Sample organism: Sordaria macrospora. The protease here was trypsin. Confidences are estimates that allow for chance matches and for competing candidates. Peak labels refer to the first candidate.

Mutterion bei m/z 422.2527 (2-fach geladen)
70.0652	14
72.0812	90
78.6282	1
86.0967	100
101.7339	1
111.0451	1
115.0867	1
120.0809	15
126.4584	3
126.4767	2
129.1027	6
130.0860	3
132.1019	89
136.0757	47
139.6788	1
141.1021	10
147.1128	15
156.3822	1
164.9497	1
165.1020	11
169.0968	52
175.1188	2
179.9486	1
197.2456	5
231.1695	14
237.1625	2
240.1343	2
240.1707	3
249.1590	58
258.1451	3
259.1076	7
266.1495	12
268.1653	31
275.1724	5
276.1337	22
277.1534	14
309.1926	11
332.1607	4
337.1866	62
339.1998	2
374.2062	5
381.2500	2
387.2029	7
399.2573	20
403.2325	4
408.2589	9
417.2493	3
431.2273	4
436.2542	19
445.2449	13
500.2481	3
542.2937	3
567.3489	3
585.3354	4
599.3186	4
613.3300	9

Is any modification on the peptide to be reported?
None to report.

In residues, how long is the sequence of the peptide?
8 amino acid residues.

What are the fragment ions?
132.1019 (y1 +L); 231.1695 (y2 +V); 399.2573 (y4 +PA); 567.3489 (y6 +PA); 277.1534 (b2 +YL); 374.2062 (b3 +P); 445.2449 (b4 +A); 542.2937 (b5 +P); 613.3300 (b6 +A); 381.2500 (y4-H2O); 249.1590 (a2); 417.2493 (a4); 585.3354 (a6); 141.1021 (int(PA-CO)); 169.0968 (int(PA)); 240.1343 (int(APA)); 266.1495 (int(PAP)); 268.1653 (int(PAV)); 337.1866 (int(PAPA)); 339.1998 (int(APAV)); 436.2542 (int(PAPAV)); 70.0652 (imm(P)); 72.0812 (imm(V)); 86.0967 (imm(L/I)); 136.0757 (imm(Y))

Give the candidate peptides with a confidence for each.
YLPAPAVL
Estimated confidence: 0.98

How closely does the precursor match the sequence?
Compared with the calculated m/z (422.2524), the error amounts to +0.8 ppm.

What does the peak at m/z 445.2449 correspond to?
At m/z 445.2449: b4, corresponding to the first 4 residues (YLPA), charge 1+.

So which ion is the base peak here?
mz=86.0967; ion=imm(L/I); description=the immonium ion of leucine or isoleucine